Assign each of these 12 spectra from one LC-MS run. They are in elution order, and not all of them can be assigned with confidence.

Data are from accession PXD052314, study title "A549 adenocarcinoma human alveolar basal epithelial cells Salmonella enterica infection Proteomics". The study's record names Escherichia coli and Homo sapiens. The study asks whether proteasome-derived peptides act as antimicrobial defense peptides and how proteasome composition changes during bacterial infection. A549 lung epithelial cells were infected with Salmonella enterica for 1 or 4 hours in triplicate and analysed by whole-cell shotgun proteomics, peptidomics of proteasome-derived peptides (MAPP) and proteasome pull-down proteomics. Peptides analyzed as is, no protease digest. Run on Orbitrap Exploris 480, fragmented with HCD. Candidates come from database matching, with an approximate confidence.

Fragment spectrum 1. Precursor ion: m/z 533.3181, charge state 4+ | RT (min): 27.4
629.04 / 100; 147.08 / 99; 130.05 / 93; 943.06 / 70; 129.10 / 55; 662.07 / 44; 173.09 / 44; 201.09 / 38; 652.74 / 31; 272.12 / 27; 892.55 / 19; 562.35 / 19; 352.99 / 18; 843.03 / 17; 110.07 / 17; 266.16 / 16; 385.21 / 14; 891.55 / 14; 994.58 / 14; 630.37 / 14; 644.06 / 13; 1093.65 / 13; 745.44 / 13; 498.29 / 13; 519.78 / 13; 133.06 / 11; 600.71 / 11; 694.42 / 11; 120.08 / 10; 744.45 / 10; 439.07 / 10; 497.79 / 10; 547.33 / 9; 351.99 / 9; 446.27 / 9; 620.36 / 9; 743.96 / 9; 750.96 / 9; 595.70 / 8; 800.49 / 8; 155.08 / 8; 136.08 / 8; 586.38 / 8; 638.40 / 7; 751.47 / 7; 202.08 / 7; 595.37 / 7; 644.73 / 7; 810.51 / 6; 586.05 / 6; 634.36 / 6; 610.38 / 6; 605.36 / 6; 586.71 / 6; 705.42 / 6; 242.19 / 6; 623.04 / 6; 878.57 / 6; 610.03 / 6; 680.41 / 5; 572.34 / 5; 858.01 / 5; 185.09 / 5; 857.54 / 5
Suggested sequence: AEALIKHKPSVKGRAQLGVQ [95%]
Precursor mass error: -0.0 ppm | Backbone bonds with an ion: 10 of 19 | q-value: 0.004 | Source protein: T-complex protein 1 subunit zeta (CCT6A, P40227) | Protein's organism: Homo sapiens
Identified fragments:
629.04 / 100 = b18+++; 147.08 / 99 = y1; 130.05 / 93 = y1-NH3; 943.06 / 70 = b18++; 129.10 / 55 = ?; 662.07 / 44 = b19+++; 173.09 / 44 = a2; 201.09 / 38 = b2; 652.74 / 31 = ?; 272.12 / 27 = b3; 892.55 / 19 = ?; 562.35 / 19 = ?; 352.99 / 18 = ?; 843.03 / 17 = ?; 110.07 / 17 = Imm-H; 266.16 / 16 = int. KH; 385.21 / 14 = b4; 891.55 / 14 = b8; 994.58 / 14 = ?; 630.37 / 14 = ?; 644.06 / 13 = y18+++; 1093.65 / 13 = ?; 745.44 / 13 = b7-H2O; 498.29 / 13 = b5; 519.78 / 13 = ?; 133.06 / 11 = ?; 600.71 / 11 = ?; 694.42 / 11 = ?; 120.08 / 10 = ?; 744.45 / 10 = ?; 439.07 / 10 = ?; 497.79 / 10 = ?; 547.33 / 9 = ?; 351.99 / 9 = ?; 446.27 / 9 = b8++; 620.36 / 9 = y12++; 743.96 / 9 = ?; 750.96 / 9 = ?; 595.70 / 8 = ?; 800.49 / 8 = ?; 155.08 / 8 = ?; 136.08 / 8 = ?; 586.38 / 8 = ?; 638.40 / 7 = ?; 751.47 / 7 = ?; 202.08 / 7 = ?; 595.37 / 7 = ?; 644.73 / 7 = ?; 810.51 / 6 = ?; 586.05 / 6 = ?; 634.36 / 6 = ?; 610.38 / 6 = ?; 605.36 / 6 = ?; 586.71 / 6 = ?; 705.42 / 6 = ?; 242.19 / 6 = int. IK; 623.04 / 6 = ?; 878.57 / 6 = ?; 610.03 / 6 = b17+++; 680.41 / 5 = b13++; 572.34 / 5 = b16+++; 858.01 / 5 = b16++; 185.09 / 5 = int. PS; 857.54 / 5 = ?

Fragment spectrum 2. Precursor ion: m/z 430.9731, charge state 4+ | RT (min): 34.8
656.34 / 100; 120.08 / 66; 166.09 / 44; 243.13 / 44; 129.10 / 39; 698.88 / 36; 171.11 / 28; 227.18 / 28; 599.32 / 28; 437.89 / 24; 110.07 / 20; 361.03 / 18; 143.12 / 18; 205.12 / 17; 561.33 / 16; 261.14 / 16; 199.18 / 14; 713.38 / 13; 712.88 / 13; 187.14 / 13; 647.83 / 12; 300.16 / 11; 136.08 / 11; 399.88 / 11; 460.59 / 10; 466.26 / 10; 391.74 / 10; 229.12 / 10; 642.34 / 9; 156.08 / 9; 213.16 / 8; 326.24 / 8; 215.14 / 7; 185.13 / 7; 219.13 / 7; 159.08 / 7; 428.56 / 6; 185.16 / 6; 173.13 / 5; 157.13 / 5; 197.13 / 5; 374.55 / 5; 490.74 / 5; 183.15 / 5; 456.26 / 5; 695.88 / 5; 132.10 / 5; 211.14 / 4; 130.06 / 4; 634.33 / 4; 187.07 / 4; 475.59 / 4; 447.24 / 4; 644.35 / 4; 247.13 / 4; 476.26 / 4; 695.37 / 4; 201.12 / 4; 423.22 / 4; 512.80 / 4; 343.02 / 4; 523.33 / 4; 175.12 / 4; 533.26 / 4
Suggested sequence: NRQKYRHVDNIMF [75%]
Identified fragments:
656.34 / 100 = b10++; 120.08 / 66 = Imm-F; 166.09 / 44 = y1; 243.13 / 44 = ?; 129.10 / 39 = ?; 698.88 / 36 = ?; 171.11 / 28 = ?; 227.18 / 28 = ?; 599.32 / 28 = b9++; 437.89 / 24 = b10+++; 110.07 / 20 = Imm-H; 361.03 / 18 = ?; 143.12 / 18 = ?; 205.12 / 17 = ?; 561.33 / 16 = ?; 261.14 / 16 = ?; 199.18 / 14 = ?; 713.38 / 13 = b11++ 13C; 712.88 / 13 = b11++; 187.14 / 13 = ?; 647.83 / 12 = b10-NH3++; 300.16 / 11 = ?; 136.08 / 11 = Imm-Y; 399.88 / 11 = b9+++; 460.59 / 10 = ?; 466.26 / 10 = ?; 391.74 / 10 = ?; 229.12 / 10 = ?; 642.34 / 9 = ?; 156.08 / 9 = ?; 213.16 / 8 = ?; 326.24 / 8 = ?; 215.14 / 7 = ?; 185.13 / 7 = ?; 219.13 / 7 = ?; 159.08 / 7 = ?; 428.56 / 6 = ?; 185.16 / 6 = ?; 173.13 / 5 = ?; 157.13 / 5 = ?; 197.13 / 5 = ?; 374.55 / 5 = ?; 490.74 / 5 = ?; 183.15 / 5 = ?; 456.26 / 5 = ?; 695.88 / 5 = ?; 132.10 / 5 = ?; 211.14 / 4 = ?; 130.06 / 4 = ?; 634.33 / 4 = ?; 187.07 / 4 = ?; 475.59 / 4 = b11+++; 447.24 / 4 = ?; 644.35 / 4 = ?; 247.13 / 4 = ?; 476.26 / 4 = ?; 695.37 / 4 = ?; 201.12 / 4 = ?; 423.22 / 4 = ?; 512.80 / 4 = ?; 343.02 / 4 = ?; 523.33 / 4 = ?; 175.12 / 4 = ?; 533.26 / 4 = ?

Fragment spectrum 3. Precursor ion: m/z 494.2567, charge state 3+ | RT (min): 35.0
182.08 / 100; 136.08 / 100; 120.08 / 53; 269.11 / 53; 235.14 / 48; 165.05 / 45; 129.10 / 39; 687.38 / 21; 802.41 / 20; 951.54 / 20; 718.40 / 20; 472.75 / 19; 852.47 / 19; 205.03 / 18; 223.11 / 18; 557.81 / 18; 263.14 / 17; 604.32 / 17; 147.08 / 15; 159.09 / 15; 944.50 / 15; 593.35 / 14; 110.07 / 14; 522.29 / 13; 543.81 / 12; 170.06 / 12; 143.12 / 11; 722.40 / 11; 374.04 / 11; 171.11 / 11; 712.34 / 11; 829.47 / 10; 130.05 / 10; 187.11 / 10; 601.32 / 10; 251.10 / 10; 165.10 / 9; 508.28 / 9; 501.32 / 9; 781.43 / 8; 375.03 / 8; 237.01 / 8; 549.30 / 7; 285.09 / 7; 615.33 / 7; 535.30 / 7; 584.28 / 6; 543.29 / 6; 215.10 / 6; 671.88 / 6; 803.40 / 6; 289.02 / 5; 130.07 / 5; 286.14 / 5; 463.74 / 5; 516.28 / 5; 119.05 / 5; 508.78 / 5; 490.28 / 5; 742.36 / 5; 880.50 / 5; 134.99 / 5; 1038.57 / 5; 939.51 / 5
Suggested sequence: KEREKQMLAQGY [90%]
Precursor mass error: -1.4 ppm | Backbone bonds with an ion: 4 of 11 | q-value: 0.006 | Source protein: Mitochondrial enolase superfamily member 1 (ENOSF1, Q7L5Y1) | Protein's organism: Homo sapiens
Identified fragments:
182.08 / 100 = y1; 136.08 / 100 = Imm-Y; 120.08 / 53 = ?; 269.11 / 53 = ?; 235.14 / 48 = ?; 165.05 / 45 = ?; 129.10 / 39 = ?; 687.38 / 21 = ?; 802.41 / 20 = ?; 951.54 / 20 = ?; 718.40 / 20 = ?; 472.75 / 19 = ?; 852.47 / 19 = ?; 205.03 / 18 = ?; 223.11 / 18 = ?; 557.81 / 18 = b9++; 263.14 / 17 = b4-H2O++; 604.32 / 17 = ?; 147.08 / 15 = ?; 159.09 / 15 = ?; 944.50 / 15 = ?; 593.35 / 14 = ?; 110.07 / 14 = ?; 522.29 / 13 = b8++; 543.81 / 12 = ?; 170.06 / 12 = ?; 143.12 / 11 = ?; 722.40 / 11 = ?; 374.04 / 11 = ?; 171.11 / 11 = ?; 712.34 / 11 = ?; 829.47 / 10 = ?; 130.05 / 10 = ?; 187.11 / 10 = ?; 601.32 / 10 = ?; 251.10 / 10 = ?; 165.10 / 9 = ?; 508.28 / 9 = ?; 501.32 / 9 = ?; 781.43 / 8 = b6-H2O; 375.03 / 8 = ?; 237.01 / 8 = ?; 549.30 / 7 = ?; 285.09 / 7 = ?; 615.33 / 7 = ?; 535.30 / 7 = ?; 584.28 / 6 = ?; 543.29 / 6 = b4; 215.10 / 6 = ?; 671.88 / 6 = ?; 803.40 / 6 = ?; 289.02 / 5 = ?; 130.07 / 5 = ?; 286.14 / 5 = ?; 463.74 / 5 = ?; 516.28 / 5 = ?; 119.05 / 5 = ?; 508.78 / 5 = ?; 490.28 / 5 = ?; 742.36 / 5 = ?; 880.50 / 5 = ?; 134.99 / 5 = ?; 1038.57 / 5 = ?; 939.51 / 5 = ?

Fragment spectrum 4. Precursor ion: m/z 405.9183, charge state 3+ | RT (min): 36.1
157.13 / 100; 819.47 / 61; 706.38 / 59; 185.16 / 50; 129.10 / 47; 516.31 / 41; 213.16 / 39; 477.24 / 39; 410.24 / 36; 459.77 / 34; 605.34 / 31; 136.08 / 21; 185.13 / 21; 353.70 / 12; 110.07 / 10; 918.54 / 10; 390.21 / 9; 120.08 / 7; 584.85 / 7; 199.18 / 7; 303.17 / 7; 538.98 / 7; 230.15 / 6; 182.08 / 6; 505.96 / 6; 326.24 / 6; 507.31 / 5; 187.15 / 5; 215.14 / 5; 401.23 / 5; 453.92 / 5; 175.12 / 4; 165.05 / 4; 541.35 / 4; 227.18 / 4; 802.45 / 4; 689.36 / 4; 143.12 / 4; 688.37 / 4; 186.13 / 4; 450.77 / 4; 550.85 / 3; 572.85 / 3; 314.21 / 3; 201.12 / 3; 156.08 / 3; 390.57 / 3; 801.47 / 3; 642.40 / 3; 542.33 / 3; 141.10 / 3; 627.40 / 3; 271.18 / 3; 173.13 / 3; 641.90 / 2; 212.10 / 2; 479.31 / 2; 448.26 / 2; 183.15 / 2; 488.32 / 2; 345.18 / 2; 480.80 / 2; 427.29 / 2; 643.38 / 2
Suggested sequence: AIIVLTKSGRSA [99%]
Precursor mass error: -1.3 ppm | Backbone bonds with an ion: 8 of 11 | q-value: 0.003 | Source protein: Pyruvate kinase PKM (PKM, P14618) | Protein's organism: Homo sapiens
Identified fragments:
157.13 / 100 = a2; 819.47 / 61 = y8; 706.38 / 59 = y7; 185.16 / 50 = int. IV-CO; 129.10 / 47 = ?; 516.31 / 41 = y10++; 213.16 / 39 = int. IV; 477.24 / 39 = y5; 410.24 / 36 = y8++; 459.77 / 34 = y9++; 605.34 / 31 = y6; 136.08 / 21 = ?; 185.13 / 21 = b2; 353.70 / 12 = y7++; 110.07 / 10 = ?; 918.54 / 10 = y9; 390.21 / 9 = y4; 120.08 / 7 = ?; 584.85 / 7 = ?; 199.18 / 7 = int. II-CO; 303.17 / 7 = y6++; 538.98 / 7 = ?; 230.15 / 6 = int. TK; 182.08 / 6 = ?; 505.96 / 6 = ?; 326.24 / 6 = int. IIV; 507.31 / 5 = y10-H2O++; 187.15 / 5 = int. LT-CO; 215.14 / 5 = int. LT; 401.23 / 5 = y8-H2O++; 453.92 / 5 = ?; 175.12 / 4 = ?; 165.05 / 4 = ?; 541.35 / 4 = ?; 227.18 / 4 = int. II; 802.45 / 4 = y8-NH3; 689.36 / 4 = y7-NH3; 143.12 / 4 = ?; 688.37 / 4 = y7-H2O; 186.13 / 4 = ?; 450.77 / 4 = y9-H2O++; 550.85 / 3 = ?; 572.85 / 3 = y11++; 314.21 / 3 = int. VLT; 201.12 / 3 = ?; 156.08 / 3 = ?; 390.57 / 3 = ?; 801.47 / 3 = ?; 642.40 / 3 = ?; 542.33 / 3 = ?; 141.10 / 3 = ?; 627.40 / 3 = ?; 271.18 / 3 = ?; 173.13 / 3 = ?; 641.90 / 2 = ?; 212.10 / 2 = ?; 479.31 / 2 = ?; 448.26 / 2 = ?; 183.15 / 2 = ?; 488.32 / 2 = ?; 345.18 / 2 = y7-NH3++; 480.80 / 2 = ?; 427.29 / 2 = int. IVLT; 643.38 / 2 = ?

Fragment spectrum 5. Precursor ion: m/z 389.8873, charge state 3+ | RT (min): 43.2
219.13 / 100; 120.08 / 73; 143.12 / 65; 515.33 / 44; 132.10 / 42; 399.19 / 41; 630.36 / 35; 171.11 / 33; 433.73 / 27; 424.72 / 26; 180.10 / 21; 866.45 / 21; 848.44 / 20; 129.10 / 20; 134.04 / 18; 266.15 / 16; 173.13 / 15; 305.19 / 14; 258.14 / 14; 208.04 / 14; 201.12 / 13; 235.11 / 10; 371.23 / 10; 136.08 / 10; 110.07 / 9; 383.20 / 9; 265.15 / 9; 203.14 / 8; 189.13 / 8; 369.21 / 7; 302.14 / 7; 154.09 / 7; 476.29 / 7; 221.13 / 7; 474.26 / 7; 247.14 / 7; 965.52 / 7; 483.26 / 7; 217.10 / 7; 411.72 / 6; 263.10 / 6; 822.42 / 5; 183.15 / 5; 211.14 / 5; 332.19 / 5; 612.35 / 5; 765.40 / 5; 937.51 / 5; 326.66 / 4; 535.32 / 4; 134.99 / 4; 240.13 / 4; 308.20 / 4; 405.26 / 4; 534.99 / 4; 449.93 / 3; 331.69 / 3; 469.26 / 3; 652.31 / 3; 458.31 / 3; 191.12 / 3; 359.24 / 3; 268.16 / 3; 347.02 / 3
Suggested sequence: ADHARTITVAL [95%]
Precursor mass error: -0.6 ppm | Backbone bonds with an ion: 5 of 10 | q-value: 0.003 | Source protein: Alanine--tRNA ligase, cytoplasmic (AARS1, P49588) | Protein's organism: Homo sapiens
Identified fragments:
219.13 / 100 = ?; 120.08 / 73 = ?; 143.12 / 65 = ?; 515.33 / 44 = ?; 132.10 / 42 = y1; 399.19 / 41 = ?; 630.36 / 35 = ?; 171.11 / 33 = ?; 433.73 / 27 = b8++; 424.72 / 26 = b8-H2O++; 180.10 / 21 = ?; 866.45 / 21 = b8; 848.44 / 20 = b8-H2O; 129.10 / 20 = ?; 134.04 / 18 = ?; 266.15 / 16 = ?; 173.13 / 15 = ?; 305.19 / 14 = ?; 258.14 / 14 = ?; 208.04 / 14 = ?; 201.12 / 13 = ?; 235.11 / 10 = ?; 371.23 / 10 = ?; 136.08 / 10 = ?; 110.07 / 9 = Imm-H; 383.20 / 9 = b7++; 265.15 / 9 = ?; 203.14 / 8 = y2; 189.13 / 8 = ?; 369.21 / 7 = ?; 302.14 / 7 = ?; 154.09 / 7 = ?; 476.29 / 7 = ?; 221.13 / 7 = ?; 474.26 / 7 = b9-H2O++; 247.14 / 7 = ?; 965.52 / 7 = b9; 483.26 / 7 = b9++; 217.10 / 7 = ?; 411.72 / 6 = ?; 263.10 / 6 = ?; 822.42 / 5 = ?; 183.15 / 5 = ?; 211.14 / 5 = ?; 332.19 / 5 = ?; 612.35 / 5 = ?; 765.40 / 5 = b7; 937.51 / 5 = ?; 326.66 / 4 = b6++; 535.32 / 4 = ?; 134.99 / 4 = ?; 240.13 / 4 = ?; 308.20 / 4 = ?; 405.26 / 4 = ?; 534.99 / 4 = ?; 449.93 / 3 = ?; 331.69 / 3 = ?; 469.26 / 3 = ?; 652.31 / 3 = ?; 458.31 / 3 = ?; 191.12 / 3 = ?; 359.24 / 3 = ?; 268.16 / 3 = ?; 347.02 / 3 = ?

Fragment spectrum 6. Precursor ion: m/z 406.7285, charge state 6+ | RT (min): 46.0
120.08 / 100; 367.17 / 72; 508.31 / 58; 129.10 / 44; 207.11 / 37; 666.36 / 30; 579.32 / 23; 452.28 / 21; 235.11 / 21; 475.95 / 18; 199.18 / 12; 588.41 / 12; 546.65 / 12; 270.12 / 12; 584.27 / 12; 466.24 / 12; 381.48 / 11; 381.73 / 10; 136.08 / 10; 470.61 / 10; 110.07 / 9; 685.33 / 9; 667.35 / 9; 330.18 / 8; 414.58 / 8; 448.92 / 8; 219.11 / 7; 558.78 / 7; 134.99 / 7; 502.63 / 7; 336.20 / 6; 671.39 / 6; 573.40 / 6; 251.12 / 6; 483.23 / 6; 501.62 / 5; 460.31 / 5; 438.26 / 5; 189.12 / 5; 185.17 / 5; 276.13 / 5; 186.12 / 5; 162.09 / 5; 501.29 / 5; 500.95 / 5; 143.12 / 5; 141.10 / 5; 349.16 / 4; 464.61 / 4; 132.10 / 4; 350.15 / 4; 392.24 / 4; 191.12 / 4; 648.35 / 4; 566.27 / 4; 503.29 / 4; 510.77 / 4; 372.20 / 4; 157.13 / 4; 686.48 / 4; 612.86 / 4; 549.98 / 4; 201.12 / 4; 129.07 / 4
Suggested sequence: not identified

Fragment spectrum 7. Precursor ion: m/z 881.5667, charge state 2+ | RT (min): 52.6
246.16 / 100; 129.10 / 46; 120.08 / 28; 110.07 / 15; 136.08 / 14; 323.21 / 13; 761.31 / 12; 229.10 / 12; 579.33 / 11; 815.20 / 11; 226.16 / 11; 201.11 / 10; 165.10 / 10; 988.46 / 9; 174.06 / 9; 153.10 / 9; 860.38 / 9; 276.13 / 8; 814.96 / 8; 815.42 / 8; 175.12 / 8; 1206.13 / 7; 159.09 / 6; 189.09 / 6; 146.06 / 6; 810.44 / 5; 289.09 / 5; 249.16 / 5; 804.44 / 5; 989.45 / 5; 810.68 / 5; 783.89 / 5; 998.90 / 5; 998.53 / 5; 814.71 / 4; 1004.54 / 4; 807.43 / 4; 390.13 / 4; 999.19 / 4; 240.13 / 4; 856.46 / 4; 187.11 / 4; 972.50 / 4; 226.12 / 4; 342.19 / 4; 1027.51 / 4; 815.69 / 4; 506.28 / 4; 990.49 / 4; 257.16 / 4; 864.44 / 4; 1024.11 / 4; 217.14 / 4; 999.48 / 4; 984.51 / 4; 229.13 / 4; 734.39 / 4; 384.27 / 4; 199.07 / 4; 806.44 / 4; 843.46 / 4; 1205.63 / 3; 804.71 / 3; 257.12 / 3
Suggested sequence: unassigned

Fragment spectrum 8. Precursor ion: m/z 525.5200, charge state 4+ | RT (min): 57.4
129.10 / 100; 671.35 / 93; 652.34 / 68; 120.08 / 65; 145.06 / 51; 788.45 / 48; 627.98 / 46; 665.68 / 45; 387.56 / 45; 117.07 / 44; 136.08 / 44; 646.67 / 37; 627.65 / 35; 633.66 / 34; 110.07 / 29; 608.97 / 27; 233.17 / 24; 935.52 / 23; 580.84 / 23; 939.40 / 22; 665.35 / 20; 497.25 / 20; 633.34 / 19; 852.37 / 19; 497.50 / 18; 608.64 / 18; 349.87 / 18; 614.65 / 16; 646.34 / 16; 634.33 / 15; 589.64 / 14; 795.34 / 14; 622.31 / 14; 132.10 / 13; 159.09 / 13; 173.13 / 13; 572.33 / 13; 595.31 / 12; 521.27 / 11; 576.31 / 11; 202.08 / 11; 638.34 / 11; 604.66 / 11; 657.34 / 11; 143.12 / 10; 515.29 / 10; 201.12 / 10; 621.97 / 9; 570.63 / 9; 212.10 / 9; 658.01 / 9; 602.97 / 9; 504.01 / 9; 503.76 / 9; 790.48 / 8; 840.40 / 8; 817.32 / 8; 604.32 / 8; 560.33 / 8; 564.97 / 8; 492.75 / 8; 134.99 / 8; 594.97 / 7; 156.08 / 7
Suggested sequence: SGGSTMFRDFGRRLQRDL [90%]
Precursor mass error: +0.9 ppm | Backbone bonds with an ion: 6 of 17 | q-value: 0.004
Identified fragments:
129.10 / 100 = ?; 671.35 / 93 = y17+++; 652.34 / 68 = y16+++; 120.08 / 65 = Imm-F; 145.06 / 51 = b2; 788.45 / 48 = ?; 627.98 / 46 = ?; 665.68 / 45 = ?; 387.56 / 45 = y9+++; 117.07 / 44 = a2; 136.08 / 44 = ?; 646.67 / 37 = ?; 627.65 / 35 = ?; 633.66 / 34 = ?; 110.07 / 29 = ?; 608.97 / 27 = ?; 233.17 / 24 = ?; 935.52 / 23 = ?; 580.84 / 23 = y9++; 939.40 / 22 = b9; 665.35 / 20 = ?; 497.25 / 20 = ?; 633.34 / 19 = y15+++; 852.37 / 19 = ?; 497.50 / 18 = ?; 608.64 / 18 = ?; 349.87 / 18 = ?; 614.65 / 16 = ?; 646.34 / 16 = ?; 634.33 / 15 = ?; 589.64 / 14 = ?; 795.34 / 14 = ?; 622.31 / 14 = ?; 132.10 / 13 = y1; 159.09 / 13 = ?; 173.13 / 13 = ?; 572.33 / 13 = y9-NH3++; 595.31 / 12 = ?; 521.27 / 11 = ?; 576.31 / 11 = ?; 202.08 / 11 = b3; 638.34 / 11 = ?; 604.66 / 11 = y14+++ 13C; 657.34 / 11 = ?; 143.12 / 10 = ?; 515.29 / 10 = ?; 201.12 / 10 = ?; 621.97 / 9 = ?; 570.63 / 9 = ?; 212.10 / 9 = ?; 658.01 / 9 = ?; 602.97 / 9 = ?; 504.01 / 9 = y17++++ 13C; 503.76 / 9 = y17++++; 790.48 / 8 = ?; 840.40 / 8 = b15-NH3++; 817.32 / 8 = ?; 604.32 / 8 = y14+++; 560.33 / 8 = ?; 564.97 / 8 = ?; 492.75 / 8 = ?; 134.99 / 8 = ?; 594.97 / 7 = ?; 156.08 / 7 = ?

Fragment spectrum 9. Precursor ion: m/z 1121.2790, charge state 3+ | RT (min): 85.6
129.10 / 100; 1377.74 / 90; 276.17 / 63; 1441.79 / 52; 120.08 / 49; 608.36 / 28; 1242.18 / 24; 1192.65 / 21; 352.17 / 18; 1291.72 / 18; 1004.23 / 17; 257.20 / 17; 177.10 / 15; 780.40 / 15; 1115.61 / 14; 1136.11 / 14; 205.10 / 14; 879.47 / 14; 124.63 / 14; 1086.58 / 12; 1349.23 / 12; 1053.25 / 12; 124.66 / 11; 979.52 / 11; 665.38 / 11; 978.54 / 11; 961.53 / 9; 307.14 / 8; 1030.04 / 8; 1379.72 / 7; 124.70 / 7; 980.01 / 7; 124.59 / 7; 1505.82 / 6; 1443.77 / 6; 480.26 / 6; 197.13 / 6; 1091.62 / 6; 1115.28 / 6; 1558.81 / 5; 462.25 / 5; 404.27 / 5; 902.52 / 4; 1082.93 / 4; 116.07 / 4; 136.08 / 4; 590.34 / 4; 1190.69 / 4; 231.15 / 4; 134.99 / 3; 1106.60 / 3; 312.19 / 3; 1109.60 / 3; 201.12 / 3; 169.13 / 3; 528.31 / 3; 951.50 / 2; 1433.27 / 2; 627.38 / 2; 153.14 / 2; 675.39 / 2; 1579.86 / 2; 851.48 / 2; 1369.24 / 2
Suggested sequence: unassigned

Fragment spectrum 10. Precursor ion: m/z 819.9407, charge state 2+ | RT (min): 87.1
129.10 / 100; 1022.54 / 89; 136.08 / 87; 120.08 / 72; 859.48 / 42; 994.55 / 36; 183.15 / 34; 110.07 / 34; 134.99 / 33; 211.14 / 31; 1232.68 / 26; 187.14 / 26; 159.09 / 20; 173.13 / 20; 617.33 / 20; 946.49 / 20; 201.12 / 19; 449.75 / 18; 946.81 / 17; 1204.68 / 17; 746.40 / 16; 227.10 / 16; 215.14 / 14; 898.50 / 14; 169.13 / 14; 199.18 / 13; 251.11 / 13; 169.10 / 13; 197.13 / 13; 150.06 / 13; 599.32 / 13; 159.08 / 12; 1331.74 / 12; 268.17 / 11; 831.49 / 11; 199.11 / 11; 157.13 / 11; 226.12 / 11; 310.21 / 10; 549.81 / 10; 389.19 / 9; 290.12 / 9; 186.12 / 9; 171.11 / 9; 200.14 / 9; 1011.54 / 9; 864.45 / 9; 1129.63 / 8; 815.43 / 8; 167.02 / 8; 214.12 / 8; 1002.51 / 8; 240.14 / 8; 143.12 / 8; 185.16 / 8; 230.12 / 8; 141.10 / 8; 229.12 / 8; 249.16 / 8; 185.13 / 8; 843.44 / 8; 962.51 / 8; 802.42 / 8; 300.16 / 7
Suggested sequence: RASVGAGFLYPLVGTM [98%]
Precursor mass error: +4.2 ppm | Backbone bonds with an ion: 8 of 15 | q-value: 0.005 | Source protein: C-1-tetrahydrofolate synthase, cytoplasmic (MTHFD1, P11586) | Protein's organism: Homo sapiens
Identified fragments:
129.10 / 100 = ?; 1022.54 / 89 = b10; 136.08 / 87 = Imm-Y; 120.08 / 72 = Imm-F; 859.48 / 42 = b9; 994.55 / 36 = a10; 183.15 / 34 = ?; 110.07 / 34 = ?; 134.99 / 33 = ?; 211.14 / 31 = ?; 1232.68 / 26 = b12; 187.14 / 26 = ?; 159.09 / 20 = ?; 173.13 / 20 = ?; 617.33 / 20 = y6; 946.49 / 20 = ?; 201.12 / 19 = ?; 449.75 / 18 = ?; 946.81 / 17 = ?; 1204.68 / 17 = ?; 746.40 / 16 = b8; 227.10 / 16 = ?; 215.14 / 14 = ?; 898.50 / 14 = ?; 169.13 / 14 = ?; 199.18 / 13 = ?; 251.11 / 13 = y2; 169.10 / 13 = ?; 197.13 / 13 = ?; 150.06 / 13 = y1; 599.32 / 13 = b7; 159.08 / 12 = ?; 1331.74 / 12 = b13; 268.17 / 11 = ?; 831.49 / 11 = a9; 199.11 / 11 = ?; 157.13 / 11 = ?; 226.12 / 11 = ?; 310.21 / 10 = int. PLV; 549.81 / 10 = ?; 389.19 / 9 = y4-H2O; 290.12 / 9 = y3-H2O; 186.12 / 9 = ?; 171.11 / 9 = ?; 200.14 / 9 = ?; 1011.54 / 9 = ?; 864.45 / 9 = ?; 1129.63 / 8 = ?; 815.43 / 8 = ?; 167.02 / 8 = ?; 214.12 / 8 = ?; 1002.51 / 8 = ?; 240.14 / 8 = ?; 143.12 / 8 = ?; 185.16 / 8 = ?; 230.12 / 8 = ?; 141.10 / 8 = ?; 229.12 / 8 = ?; 249.16 / 8 = ?; 185.13 / 8 = ?; 843.44 / 8 = ?; 962.51 / 8 = ?; 802.42 / 8 = ?; 300.16 / 7 = ?

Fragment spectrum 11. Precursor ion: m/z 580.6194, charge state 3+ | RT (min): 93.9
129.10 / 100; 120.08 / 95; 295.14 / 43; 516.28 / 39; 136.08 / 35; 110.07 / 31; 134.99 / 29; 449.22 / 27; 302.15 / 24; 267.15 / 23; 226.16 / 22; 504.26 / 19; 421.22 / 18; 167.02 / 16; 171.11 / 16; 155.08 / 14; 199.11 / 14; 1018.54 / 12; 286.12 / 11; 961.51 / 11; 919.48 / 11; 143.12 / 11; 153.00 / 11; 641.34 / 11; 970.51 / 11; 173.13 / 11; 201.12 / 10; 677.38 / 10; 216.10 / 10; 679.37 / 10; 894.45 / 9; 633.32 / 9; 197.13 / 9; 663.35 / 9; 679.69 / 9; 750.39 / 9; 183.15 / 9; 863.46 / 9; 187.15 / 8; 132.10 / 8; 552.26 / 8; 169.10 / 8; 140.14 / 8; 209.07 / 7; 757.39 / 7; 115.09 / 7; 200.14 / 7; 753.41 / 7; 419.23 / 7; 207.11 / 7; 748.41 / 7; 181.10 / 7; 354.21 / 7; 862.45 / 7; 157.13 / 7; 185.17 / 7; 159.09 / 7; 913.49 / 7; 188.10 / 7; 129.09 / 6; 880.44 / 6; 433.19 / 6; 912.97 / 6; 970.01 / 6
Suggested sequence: no confident match

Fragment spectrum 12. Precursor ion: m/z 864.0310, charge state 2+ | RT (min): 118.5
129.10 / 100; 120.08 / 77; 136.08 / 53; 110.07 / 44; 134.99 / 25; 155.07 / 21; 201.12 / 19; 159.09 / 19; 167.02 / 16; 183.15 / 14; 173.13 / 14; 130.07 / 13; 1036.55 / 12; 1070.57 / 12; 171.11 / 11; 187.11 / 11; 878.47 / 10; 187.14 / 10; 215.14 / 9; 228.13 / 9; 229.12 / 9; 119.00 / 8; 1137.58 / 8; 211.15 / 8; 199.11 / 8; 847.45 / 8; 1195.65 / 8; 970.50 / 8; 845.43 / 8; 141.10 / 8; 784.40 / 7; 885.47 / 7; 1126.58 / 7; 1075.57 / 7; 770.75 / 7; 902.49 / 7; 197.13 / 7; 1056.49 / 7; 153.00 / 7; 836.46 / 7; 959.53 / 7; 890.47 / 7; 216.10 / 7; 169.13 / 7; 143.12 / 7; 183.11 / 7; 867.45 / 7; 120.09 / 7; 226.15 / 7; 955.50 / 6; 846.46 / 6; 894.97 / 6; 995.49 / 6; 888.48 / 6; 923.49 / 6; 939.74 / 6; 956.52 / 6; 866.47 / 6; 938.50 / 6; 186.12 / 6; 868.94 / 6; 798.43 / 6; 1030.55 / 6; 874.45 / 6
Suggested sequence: unassigned